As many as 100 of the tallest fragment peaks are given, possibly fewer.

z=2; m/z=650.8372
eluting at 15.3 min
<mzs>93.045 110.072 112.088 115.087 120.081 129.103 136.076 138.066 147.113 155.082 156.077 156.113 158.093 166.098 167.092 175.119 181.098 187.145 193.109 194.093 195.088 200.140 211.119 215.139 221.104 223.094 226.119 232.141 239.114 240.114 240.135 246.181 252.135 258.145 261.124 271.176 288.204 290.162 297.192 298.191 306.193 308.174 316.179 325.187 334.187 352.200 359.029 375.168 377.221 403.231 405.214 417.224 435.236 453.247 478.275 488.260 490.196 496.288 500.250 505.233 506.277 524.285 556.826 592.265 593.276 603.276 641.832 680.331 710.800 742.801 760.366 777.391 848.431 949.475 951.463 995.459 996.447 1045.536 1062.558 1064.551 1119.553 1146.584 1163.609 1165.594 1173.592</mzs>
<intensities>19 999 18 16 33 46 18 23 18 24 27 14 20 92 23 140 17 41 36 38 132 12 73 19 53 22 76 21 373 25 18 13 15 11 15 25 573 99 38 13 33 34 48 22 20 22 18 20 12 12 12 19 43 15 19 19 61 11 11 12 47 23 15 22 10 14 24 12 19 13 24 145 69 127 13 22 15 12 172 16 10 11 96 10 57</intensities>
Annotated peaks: 110.07 immonium H; 112.09 immonium R-NH3; 136.08 immonium Y; 158.09 y(1)-NH3; 175.12 y(1); 187.15 internal-TL-CO; 211.12 a(2); 215.14 internal-TL; 221.10 b(2)-H2O; 239.11 b(2); 261.12 internal-PY; 271.18 y(2)-NH3; 288.20 y(2); 334.19 b(3)-H2O; 352.20 b(3); 375.17 internal-PYN; 403.23 y(3); 435.24 b(4)-H2O; 453.25 b(4); 490.20 internal-PYND; 496.29 a(5); 500.25 y(4)-NH3; 506.28 b(5)-H2O; 524.29 b(5); 603.28 internal-PYNDI; 641.83 parent-H2O++; 680.33 y(5); 760.37 y(6)-NH3; 777.39 y(6); 848.43 y(7); 949.48 y(8); 995.46 b(9)-H2O; 996.45 b(9)-NH3; 1045.54 y(9)-NH3; 1062.56 y(9); 1146.58 y(10)-NH3; 1163.61 y(10)
First choice: HTLTAPYNDIR (firm, 99%)
Modifications: none
Precursor error: +2.1 ppm
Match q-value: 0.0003
Neutral mass: 1299.660 Da

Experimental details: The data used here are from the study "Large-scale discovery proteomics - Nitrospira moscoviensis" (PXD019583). Material from Nitrospira moscoviensis was analysed. Recorded for this sample: strain: M-1; genome: NZ_CP011801.1; material: cells; medium: NOB mineral salts medium with nitrite; setting: membrane bioreactor, steady state; extract: membrane protein fraction (DDM solubilised). Digestion: trypsin. MS instrument: Q Exactive.